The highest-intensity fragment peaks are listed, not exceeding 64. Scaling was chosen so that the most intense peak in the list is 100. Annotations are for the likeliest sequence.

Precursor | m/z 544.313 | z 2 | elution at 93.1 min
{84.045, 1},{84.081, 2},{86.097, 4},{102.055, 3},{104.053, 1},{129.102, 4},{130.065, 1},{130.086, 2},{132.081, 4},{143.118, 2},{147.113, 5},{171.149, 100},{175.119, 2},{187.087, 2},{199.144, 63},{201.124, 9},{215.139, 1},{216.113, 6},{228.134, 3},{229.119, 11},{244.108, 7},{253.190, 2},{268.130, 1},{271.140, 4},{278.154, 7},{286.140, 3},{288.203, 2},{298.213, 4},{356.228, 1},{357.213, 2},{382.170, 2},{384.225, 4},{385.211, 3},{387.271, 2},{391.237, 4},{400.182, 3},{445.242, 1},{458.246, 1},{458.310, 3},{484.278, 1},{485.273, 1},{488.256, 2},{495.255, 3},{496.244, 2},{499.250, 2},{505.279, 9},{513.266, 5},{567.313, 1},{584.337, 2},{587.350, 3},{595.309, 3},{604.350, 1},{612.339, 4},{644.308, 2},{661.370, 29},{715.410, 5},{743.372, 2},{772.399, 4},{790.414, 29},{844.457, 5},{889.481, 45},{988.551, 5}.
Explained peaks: 147.113: y1, 278.154: y2, 391.237: y3, 505.279: y4, 604.350: y5, 661.370: y6, 790.414: y7, 889.481: y8, 445.242: y8^2, 988.551: y9, 199.144: b2, 298.213: b3, 484.278: b5, 129.102: y1-H2O, 130.086: y1-NH3, 488.256: y4-NH3, 772.399: y7-H2O, 171.149: a2, 201.124: int. VE-CO, 228.134: int. NI, 229.119: int. VE, 268.130: int. VEG-H2O, 271.140: int. GVN, 286.140: int. VEG, 384.225: int. GVNI, 385.211: int. VVEG, 400.182: int. EGVN, 458.246: int. VNIM, 84.045: Imm-E-H2O, 84.081: Imm-K-NH3, 86.097: Imm-L/I, 102.055: Imm-E, 104.053: Imm-M
Peptide matches:
- VVVEGVNIMK - confident
Modified residues: none
Explained intensity: 83%
Source protein: Large ribosomal subunit protein uL24 (rplX, P60734)
Residues: 33-42
Organism: Staphylococcus aureus
Measured neutral mass: 1086.611 Da
Order not fixed by the main ion series: none

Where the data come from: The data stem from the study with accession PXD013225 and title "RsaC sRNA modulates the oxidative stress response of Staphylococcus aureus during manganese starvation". Sampled organism(s): Staphylococcus aureus. Sample conditions: material: cytoplasmic proteins; method: label-free nanoLC-MS/MS. Peptides were produced with trypsin as the protease.